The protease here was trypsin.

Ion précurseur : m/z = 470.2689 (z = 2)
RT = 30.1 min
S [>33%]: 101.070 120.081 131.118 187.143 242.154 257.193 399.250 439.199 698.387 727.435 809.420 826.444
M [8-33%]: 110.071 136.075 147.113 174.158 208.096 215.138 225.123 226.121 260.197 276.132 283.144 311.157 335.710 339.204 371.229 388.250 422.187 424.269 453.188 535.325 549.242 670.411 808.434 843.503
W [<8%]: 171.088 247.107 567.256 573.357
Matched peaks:
y1 147.113
y2 260.197
y3 388.250
y4 535.325
y5 698.387
y6 826.444
b2 242.154
y3-NH3 371.229
y6-NH3 809.420
b2-NH3 225.123
QYF internal 439.199
QYFQ internal 567.256
Q immonium 101.070
F immonium 120.081
Y immonium 136.075
Top candidate: IQYFQIK 99%
Elemental formula: C46H70N10O11
Matched intensity: 47%
Bond coverage: 6 of 6
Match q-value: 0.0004
Measured neutral mass: 938.523 Da
Stretches of unproven order: none